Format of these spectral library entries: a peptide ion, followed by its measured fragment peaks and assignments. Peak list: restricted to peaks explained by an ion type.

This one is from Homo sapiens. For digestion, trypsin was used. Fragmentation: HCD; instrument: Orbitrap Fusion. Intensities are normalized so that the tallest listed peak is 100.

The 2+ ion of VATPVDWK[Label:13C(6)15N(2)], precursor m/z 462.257
(137.115 13.26) = y1-H2O
(143.118 80.26) = a2
(153.103 10.78) = b2-H2O
(155.127 18.01) = y1
(159.091 45.50) = W immonium
(171.113 61.09) = b2
(312.154 54.81) = int. PVD
(326.680 32.30) = y5++
(341.207 87.59) = y2
(413.201 19.23) = int. TPVD
(456.234 37.83) = y3
(555.306 27.72) = y4
(652.356 100.00) = y5
(753.400 43.76) = y6
(824.438 29.25) = y7
Probability correct: 99%